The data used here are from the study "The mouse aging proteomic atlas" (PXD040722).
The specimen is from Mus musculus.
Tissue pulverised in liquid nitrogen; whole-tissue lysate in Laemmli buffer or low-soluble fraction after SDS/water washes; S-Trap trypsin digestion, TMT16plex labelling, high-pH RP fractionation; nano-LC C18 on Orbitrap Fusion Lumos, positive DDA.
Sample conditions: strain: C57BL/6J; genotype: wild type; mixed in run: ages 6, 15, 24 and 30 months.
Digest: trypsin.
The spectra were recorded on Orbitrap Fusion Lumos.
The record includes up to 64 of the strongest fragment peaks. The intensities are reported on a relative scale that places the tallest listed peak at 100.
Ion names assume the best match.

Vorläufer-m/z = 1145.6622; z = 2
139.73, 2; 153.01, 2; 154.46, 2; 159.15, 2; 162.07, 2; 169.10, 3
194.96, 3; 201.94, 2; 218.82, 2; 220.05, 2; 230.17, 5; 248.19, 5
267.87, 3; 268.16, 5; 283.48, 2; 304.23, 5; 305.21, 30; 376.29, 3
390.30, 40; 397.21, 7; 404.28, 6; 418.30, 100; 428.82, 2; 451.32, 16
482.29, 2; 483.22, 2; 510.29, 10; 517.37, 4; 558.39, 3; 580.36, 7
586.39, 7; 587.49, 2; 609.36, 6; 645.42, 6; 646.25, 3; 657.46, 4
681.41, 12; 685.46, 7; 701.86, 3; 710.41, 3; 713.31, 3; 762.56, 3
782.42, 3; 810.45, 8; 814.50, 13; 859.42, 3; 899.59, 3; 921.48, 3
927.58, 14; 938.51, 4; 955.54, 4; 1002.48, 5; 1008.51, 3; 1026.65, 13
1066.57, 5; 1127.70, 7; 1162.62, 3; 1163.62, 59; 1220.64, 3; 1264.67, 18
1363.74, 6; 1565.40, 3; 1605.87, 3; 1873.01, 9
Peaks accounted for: 418.30 is b1, 1163.62 is y8, 390.30 is a1, 305.21 is tag ion, 1264.67 is y9, 451.32 is y1, 927.58 is b6, 814.50 is b5, 1026.65 is b7, 681.41 is y3, 510.29 is internal-PAVEL, 1873.01 is y15, 810.45 is y4, 685.46 is b4, 1127.70 is b8, 586.39 is b3, 580.36 is y2, 397.21 is internal-PAVE, 609.36 is internal-PAVELV, 1363.74 is y10, 268.16 is internal-PAV, 1066.57 is y7, 938.51 is y5, 657.46 is a4, 921.48 is y5-NH3, 899.59 is a6, 1605.87 is y12, 558.39 is a3, 169.10 is internal-PA, 483.22 is internal-PGAQE
Best candidate: [TMTpro]-IPAVELVTPGAQETEK[TMTpro] (near certain)
PTMs: a TMTpro tag on the N-terminus and a TMTpro tag on K16; Formula: C90[13C]14H174N20[15N]4O32; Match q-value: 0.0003; From protein: Periaxin (Prx, O55103); Location: 1042-1057; Organism: Mus musculus